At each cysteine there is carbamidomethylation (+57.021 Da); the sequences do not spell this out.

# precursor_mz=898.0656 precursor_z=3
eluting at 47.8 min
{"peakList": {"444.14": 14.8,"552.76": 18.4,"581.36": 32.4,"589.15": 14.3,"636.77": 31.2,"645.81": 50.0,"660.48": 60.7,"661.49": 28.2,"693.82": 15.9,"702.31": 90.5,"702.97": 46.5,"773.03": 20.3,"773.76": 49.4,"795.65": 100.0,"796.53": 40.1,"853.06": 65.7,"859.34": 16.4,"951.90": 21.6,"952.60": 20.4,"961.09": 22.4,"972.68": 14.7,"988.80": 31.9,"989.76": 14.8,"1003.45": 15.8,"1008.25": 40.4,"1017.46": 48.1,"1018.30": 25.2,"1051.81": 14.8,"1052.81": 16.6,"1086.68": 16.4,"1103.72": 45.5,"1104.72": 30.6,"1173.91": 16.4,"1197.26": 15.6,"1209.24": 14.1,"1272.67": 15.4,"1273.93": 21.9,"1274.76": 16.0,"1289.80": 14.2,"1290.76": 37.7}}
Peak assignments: y6 660.48; y7 +I 773.76; y9 +NT 988.80; y10 +D 1103.72; y10(2+) 552.76; y20(2+) 1197.26; b11(2+) 581.36; b12 +E 1290.76; b14(2+) +LW 795.65; b15(2+) +D 853.06; b19(2+) 1052.81; b21(2+) +QN 1173.91; b22(2+) +A 1209.24; b23(2+) +E 1273.93; y10-17 1086.68; b18-18(2+) 1008.25; b12(2+) or y11(2+) 645.81; b12-18 or y11-17 1272.67; y11 or y22(2+) 1289.80; y6 isotope 661.49; y9 isotope 989.76; y10 isotope 1104.72
First choice: GGNAN(+0.98)EDHHEVELWDNTIAQNAEK, 0.65; GGN(+0.98)ANEDHHEVELWDNTIAQNAEK, 0.25
Localization is not certain.

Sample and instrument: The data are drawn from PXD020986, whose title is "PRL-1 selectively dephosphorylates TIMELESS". The specimen is from Drosophila melanogaster. Recorded for this sample: strain: S2; material: cells, immunoprecipitated gel band. Proteolysis: trypsin. The measurements used LTQ Orbitrap Elite as the mass spectrometer and CID for fragmentation. Fragments were measured at unit resolution, so match them within 0.5 m/z.